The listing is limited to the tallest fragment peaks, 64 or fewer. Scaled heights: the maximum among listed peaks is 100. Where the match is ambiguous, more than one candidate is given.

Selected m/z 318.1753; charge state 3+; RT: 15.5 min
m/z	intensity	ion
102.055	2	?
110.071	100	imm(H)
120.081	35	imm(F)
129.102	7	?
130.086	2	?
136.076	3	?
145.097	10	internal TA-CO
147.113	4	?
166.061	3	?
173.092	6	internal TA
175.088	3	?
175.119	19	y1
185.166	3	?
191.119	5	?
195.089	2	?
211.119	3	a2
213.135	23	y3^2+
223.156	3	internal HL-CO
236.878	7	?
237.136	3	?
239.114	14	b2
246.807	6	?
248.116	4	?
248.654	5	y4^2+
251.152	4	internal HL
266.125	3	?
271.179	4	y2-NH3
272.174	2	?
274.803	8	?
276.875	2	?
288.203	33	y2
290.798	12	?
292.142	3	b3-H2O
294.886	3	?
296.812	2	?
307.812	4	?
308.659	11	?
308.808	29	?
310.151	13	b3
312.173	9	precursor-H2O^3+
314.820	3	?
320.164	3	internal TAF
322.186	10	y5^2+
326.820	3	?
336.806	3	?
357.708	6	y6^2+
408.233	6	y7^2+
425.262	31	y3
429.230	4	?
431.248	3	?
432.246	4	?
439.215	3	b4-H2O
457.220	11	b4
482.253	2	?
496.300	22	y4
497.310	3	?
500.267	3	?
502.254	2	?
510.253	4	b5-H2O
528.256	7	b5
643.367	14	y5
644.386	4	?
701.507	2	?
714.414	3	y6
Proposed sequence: HTAFAHLR
Probability: 99%
Mods: none
Elemental formula: C43H65N15O10
Monoisotopic mass: 951.5039 Da
Precursor mass error: +0.2 ppm
Cleavages seen: 7 of 7
Organism: Homo sapiens

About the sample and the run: The biological source of the sample is Homo sapiens. The digest was prepared with trypsin. Fragmented using HCD.